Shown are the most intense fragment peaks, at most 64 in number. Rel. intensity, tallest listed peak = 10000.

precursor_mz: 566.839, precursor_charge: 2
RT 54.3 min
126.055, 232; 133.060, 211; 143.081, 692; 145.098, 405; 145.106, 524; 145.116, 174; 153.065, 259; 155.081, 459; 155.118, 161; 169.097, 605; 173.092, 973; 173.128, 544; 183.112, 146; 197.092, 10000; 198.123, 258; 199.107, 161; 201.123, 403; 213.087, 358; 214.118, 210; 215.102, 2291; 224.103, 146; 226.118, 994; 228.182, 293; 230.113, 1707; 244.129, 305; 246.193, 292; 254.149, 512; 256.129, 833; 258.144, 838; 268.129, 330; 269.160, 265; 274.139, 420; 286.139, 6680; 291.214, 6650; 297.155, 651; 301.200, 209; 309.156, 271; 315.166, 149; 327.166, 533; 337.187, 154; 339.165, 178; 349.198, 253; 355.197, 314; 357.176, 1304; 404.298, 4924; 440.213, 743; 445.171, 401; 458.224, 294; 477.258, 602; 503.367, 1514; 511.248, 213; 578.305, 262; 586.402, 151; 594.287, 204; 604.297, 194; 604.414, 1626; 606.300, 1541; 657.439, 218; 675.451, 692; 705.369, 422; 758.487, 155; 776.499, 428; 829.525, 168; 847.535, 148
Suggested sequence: (ac)-TAAATATVLK(itraq4)
Posterior probability: 99%
Explained intensity: 79% | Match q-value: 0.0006 | Measured neutral mass: 1131.663 Da | Order taken from the database: T1-A2
Identified fragments:
m/z 291.214: y1
m/z 404.298: y2
m/z 503.367: y3
m/z 604.414: y4
m/z 675.451: y5
m/z 776.499: y6
m/z 847.535: y7
m/z 215.102: b2
m/z 286.139: b3
m/z 357.176: b4
m/z 458.224: b5
m/z 586.402: y4-18
m/z 657.439: y5-18
m/z 758.487: y6-18
m/z 829.525: y7-18
m/z 197.092: b2-18
m/z 268.129: b3-18
m/z 339.165: b4-18
m/z 440.213: b5-18
m/z 511.248: b6-18
m/z 258.144: a3
m/z 143.081: internal AA
m/z 145.098: internal AT-28
m/z 155.081: internal AT-18
m/z 173.092: internal AT
m/z 173.128: internal TV-28
m/z 183.112: internal TV-18
m/z 201.123: internal TV
m/z 214.118: internal AAA
m/z 226.118: internal AAT-18
m/z 244.129: internal AAT
m/z 256.129: internal TAT-18
m/z 274.139: internal TAT
m/z 315.166: internal AAAT

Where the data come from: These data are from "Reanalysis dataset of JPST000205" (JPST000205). The sample was obtained from Homo sapiens. Conditions of this sample: strain: HCT116; material: cells; health: colorectal cancer; itraq mix: metastatic clone (116, 117) vs non-metastatic parent clone (114, 115). Digestion of the proteins employed trypsin. Tandem mass spectra were obtained on LTQ Orbitrap Velos.